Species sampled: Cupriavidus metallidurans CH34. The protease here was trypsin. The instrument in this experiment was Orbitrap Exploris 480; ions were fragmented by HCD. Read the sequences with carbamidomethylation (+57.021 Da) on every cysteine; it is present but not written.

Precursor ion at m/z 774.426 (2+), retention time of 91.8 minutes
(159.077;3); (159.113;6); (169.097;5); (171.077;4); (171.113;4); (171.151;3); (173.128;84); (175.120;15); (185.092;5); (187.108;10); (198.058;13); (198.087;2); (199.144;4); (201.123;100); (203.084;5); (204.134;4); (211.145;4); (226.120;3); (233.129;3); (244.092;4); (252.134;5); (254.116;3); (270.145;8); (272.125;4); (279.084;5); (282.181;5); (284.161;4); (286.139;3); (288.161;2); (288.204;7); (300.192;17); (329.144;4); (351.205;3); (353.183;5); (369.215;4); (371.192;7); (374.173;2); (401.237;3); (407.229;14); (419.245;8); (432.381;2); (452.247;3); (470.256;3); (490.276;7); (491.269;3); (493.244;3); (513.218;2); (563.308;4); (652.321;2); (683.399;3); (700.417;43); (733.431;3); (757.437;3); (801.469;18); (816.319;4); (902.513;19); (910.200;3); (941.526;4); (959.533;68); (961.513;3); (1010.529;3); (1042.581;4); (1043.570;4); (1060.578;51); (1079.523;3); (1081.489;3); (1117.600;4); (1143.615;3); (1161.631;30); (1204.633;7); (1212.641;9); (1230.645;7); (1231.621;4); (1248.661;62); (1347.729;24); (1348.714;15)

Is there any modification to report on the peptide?
The answer is no.

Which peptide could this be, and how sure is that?
TVVSTTGTTPLAMIR - almost certain, 99%

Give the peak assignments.
| m/z | ion |
|---|---|
| 159.077 | TG internal |
| 159.113 | VS-CO internal |
| 169.097 | VS-H2O internal |
| 171.151 | VV-CO internal |
| 173.128 | a2+ |
| 175.120 | y1+ |
| 187.108 | VS internal |
| 199.144 | VV internal |
| 201.123 | b2+ |
| 203.084 | AM internal |
| 211.145 | PL internal |
| 282.181 | b3-H2O+ |
| 288.204 | y2+ |
| 300.192 | b3+ |
| 369.215 | b4-H2O+ |
| 401.237 | y7++ |
| 419.245 | y3+ |
| 470.256 | b5-H2O+ |
| 490.276 | y4+ |
| 683.399 | y6-NH3+ |
| 700.417 | y6+ |
| 801.469 | y7+ |
| 902.513 | y8+ |
| 941.526 | y9-H2O+ |
| 959.533 | y9+ |
| 1042.581 | y10-H2O+ |
| 1060.578 | y10+ |
| 1143.615 | y11-H2O+ |
| 1161.631 | y11+ |
| 1230.645 | y12-H2O+ |
| 1248.661 | y12+ |
| 1347.729 | y13+ |

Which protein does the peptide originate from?
ABC-type transporter, periplasmic component, probable glutamate and aspartate transporter (Rmet_2540, Q1LKA9), residues 163 to 177.

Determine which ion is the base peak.
The annotation at m/z 201.123 is b2+, which stands for the first 2 residues (TV), charge 1+.